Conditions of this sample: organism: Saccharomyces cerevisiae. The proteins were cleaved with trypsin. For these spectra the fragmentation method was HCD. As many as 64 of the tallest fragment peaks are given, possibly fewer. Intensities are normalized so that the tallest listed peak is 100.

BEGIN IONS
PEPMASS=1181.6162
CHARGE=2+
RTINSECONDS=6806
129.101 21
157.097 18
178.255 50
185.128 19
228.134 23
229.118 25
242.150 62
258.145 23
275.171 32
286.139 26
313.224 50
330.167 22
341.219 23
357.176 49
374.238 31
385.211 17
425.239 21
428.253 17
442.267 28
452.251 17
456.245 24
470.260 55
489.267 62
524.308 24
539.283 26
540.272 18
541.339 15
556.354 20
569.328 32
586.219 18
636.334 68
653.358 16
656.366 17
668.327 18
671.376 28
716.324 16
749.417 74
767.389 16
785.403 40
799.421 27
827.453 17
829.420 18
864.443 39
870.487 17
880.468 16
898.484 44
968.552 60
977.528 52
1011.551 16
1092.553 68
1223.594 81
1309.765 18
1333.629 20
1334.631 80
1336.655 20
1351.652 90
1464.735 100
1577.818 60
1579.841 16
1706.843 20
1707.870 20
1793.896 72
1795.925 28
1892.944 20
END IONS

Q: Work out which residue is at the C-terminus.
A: Lysine [K].

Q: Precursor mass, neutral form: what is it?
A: (m/z − 1.00728) × 2 = 2361.218 Da.

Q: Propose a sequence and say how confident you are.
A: LAGVEVSELIQMDLDLFDVQK
Confidence: 0.99

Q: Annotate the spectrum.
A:
| m/z | ion |
|---|---|
| 129.101 | y1-18 |
| 157.097 | internal-GV |
| 185.128 | b2 |
| 228.134 | internal-VQ |
| 229.118 | internal-VE |
| 242.150 | b3 |
| 258.145 | y2-17 |
| 275.171 | y2 |
| 286.139 | internal-GVE |
| 313.224 | a4 |
| 330.167 | internal-SEL |
| 341.219 | b4 |
| 357.176 | internal-AGVE |
| 374.238 | y3 |
| 442.267 | a5 |
| 452.251 | b5-18 |
| 470.260 | b5 |
| 489.267 | y4 |
| 569.328 | b6 |
| 636.334 | y5 |
| 656.366 | b7 |
| 749.417 | y6 |
| 767.389 | b8-18 |
| 785.403 | b8 |
| 864.443 | y7 |
| 870.487 | a9 |
| 880.468 | b9-18 |
| 898.484 | b9 |
| 977.528 | y8 |
| 1092.553 | y9 |
| 1223.594 | y10 |
| 1334.631 | y11-17 |
| 1351.652 | y11 |
| 1464.735 | y12 |
| 1577.818 | y13 |
| 1793.896 | y15 |
| 1892.944 | y16 |

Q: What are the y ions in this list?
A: y2, y3, y4, y5, y6, y7, y8, y9, y10, y11, y12, y13, y15 and y16.